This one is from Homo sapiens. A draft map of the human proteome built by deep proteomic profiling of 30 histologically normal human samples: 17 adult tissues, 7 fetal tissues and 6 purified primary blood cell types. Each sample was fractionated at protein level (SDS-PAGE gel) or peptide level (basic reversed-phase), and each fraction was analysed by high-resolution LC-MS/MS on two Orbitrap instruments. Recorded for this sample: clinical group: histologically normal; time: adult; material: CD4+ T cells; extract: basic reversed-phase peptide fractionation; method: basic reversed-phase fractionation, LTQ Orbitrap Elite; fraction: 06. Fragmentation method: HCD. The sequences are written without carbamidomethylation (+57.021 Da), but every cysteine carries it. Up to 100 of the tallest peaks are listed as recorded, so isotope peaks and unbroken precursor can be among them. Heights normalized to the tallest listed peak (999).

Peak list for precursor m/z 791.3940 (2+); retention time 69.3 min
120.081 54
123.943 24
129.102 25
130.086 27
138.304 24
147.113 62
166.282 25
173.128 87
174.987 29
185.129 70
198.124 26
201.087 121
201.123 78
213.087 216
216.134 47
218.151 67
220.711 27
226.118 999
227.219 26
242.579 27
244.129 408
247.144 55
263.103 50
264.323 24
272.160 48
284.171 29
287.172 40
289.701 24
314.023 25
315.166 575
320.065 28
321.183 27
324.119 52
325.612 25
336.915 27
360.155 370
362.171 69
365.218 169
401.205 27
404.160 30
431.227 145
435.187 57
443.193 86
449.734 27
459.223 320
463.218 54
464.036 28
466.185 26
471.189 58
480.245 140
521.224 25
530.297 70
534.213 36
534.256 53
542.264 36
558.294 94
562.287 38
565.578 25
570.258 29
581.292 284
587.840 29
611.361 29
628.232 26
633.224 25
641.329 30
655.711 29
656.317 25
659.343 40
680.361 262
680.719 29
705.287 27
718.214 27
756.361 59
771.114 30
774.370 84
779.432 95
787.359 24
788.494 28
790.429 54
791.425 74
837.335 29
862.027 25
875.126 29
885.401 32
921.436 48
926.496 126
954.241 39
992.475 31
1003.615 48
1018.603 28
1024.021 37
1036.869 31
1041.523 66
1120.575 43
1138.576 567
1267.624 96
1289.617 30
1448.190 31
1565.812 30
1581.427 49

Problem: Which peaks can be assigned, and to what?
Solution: b2-H2O 226.12; b3 315.17; y10 1138.58; b2 244.13; int PDF 360.16; int PDFV 459.22; y5 581.29; y6 680.36; int PD 213.09; y3 365.22; y4 480.25; y8 926.50; int AE 201.09; y11 1267.62; y7 779.43; int PDFVV 558.29; y2-NH3 201.12; int LA 185.13; int DFV 362.17; y2 218.15; y9 1041.52; y1 147.11; int TDFA 435.19; int FV 247.14; y4-NH3 463.22; imm(F) 120.08; int DF 263.10; a2 216.13; y10-H2O 1120.58; int PDFVVT 659.34; a3 287.17; y1-NH3 130.09; y1-H2O 129.10

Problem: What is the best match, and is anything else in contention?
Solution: [Carbamyl]-SLAEPDFVVTDFAK, firm

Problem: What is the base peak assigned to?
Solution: m/z 226.118, ion b2-H2O, the first 2 residues (SL), charge 1+ after loss of water.

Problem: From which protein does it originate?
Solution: Ubiquitin-like modifier-activating enzyme 1 (UBA1, P22314), residues 309 to 322.

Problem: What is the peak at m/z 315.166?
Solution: m/z 315.166 is identified as b3, representing the first 3 residues (SLA), charge 1+.

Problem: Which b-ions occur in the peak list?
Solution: b2 and b3.